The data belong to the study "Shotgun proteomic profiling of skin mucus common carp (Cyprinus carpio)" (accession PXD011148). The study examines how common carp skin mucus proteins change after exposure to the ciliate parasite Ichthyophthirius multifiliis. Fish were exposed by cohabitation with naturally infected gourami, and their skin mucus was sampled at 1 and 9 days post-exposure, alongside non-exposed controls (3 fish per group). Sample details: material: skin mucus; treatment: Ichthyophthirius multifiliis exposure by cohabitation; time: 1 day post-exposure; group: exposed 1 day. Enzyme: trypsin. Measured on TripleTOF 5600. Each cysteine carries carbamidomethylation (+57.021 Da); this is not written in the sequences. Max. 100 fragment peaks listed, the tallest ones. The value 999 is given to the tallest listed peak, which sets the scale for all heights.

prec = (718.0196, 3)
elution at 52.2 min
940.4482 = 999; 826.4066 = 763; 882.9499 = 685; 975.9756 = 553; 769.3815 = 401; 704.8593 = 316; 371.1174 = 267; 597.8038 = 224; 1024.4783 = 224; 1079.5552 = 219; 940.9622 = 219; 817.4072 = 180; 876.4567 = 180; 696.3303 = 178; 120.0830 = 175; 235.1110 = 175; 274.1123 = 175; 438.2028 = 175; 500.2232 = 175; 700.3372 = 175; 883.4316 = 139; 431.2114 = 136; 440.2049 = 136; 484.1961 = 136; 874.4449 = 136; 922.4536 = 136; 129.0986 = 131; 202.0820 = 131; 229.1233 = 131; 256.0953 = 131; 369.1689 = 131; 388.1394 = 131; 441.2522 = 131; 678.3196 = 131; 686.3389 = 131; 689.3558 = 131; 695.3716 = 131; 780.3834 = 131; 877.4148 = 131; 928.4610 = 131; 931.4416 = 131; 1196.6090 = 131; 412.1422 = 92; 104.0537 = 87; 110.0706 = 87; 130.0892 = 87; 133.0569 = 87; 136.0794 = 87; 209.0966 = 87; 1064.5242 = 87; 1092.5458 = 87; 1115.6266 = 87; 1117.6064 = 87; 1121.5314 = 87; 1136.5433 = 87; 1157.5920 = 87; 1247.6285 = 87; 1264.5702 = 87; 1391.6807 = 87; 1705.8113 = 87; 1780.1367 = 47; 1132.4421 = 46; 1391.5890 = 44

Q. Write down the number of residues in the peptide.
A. 18 amino acid residues.

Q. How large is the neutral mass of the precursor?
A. From (m/z − 1.00728) × 3 we get 2151.037 Da.

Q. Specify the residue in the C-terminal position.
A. R = arginine.

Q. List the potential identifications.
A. NSADLNETIDNIRTQYER
Probability: 90%

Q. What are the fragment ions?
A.
* 940.4482 = y15²⁺
* 826.4066 = y13²⁺
* 882.9499 = y14²⁺
* 975.9756 = y16²⁺
* 769.3815 = y12²⁺
* 704.8593 = y11²⁺
* 371.1174 = b4-NH3
* 1079.5552 = y8
* 817.4072 = y13-H2O²⁺
* 696.3303 = y5
* 484.1961 = b5-NH3
* 202.0820 = b2
* 256.0953 = b3-NH3
* 388.1394 = b4
* 678.3196 = y5-H2O
* 931.4416 = y15-H2O²⁺
* 1391.6807 = y11-NH3